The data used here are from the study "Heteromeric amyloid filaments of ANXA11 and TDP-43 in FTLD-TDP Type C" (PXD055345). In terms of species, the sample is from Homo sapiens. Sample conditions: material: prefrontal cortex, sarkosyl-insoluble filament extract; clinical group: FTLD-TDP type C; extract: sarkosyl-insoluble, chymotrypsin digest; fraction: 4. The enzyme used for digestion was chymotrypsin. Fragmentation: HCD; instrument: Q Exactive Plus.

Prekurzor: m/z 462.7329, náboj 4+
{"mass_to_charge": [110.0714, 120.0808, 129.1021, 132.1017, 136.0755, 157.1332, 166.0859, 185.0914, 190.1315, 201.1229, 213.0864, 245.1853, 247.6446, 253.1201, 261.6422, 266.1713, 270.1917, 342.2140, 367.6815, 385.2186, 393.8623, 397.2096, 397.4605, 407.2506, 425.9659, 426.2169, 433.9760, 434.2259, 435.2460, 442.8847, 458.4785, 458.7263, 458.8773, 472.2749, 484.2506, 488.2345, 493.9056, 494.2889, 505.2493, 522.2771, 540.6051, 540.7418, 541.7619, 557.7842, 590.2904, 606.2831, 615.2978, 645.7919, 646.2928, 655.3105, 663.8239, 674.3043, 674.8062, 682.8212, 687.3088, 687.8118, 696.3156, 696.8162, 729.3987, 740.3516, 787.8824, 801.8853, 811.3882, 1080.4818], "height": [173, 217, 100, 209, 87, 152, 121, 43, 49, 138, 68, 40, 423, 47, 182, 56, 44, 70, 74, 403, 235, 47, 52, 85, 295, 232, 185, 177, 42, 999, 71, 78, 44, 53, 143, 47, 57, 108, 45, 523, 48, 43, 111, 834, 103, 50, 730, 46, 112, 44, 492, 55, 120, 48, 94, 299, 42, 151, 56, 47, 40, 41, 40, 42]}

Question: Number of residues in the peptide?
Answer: It has 15 residues.

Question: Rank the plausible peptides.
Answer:
- DLRHPDFRESSRVSF	high, 99%

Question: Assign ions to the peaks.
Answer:
110.07,immonium H
120.08,immonium F
166.09,y1
185.09,int(PD-CO)
201.12,a2
213.09,int(PD)
253.12,y2
261.64,b4(2+)
270.19,int(LR)
367.68,b6(2+)
385.22,b3
407.25,int(LRH)
433.98,y14(4+)
434.23,y14(4+) iso1
442.88,y11(3+)
458.48,precursor-NH3(4+)
458.73,precursor-NH3(4+) iso1
484.25,y8(2+)
505.25,b4-NH3
522.28,b4
540.61,y13(3+)
557.78,y9(2+)
615.30,y10(2+)
655.31,y11-NH3(2+)
663.82,y11(2+)
740.35,b12-NH3(2+)
801.89,y13-NH3(2+)
811.39,y7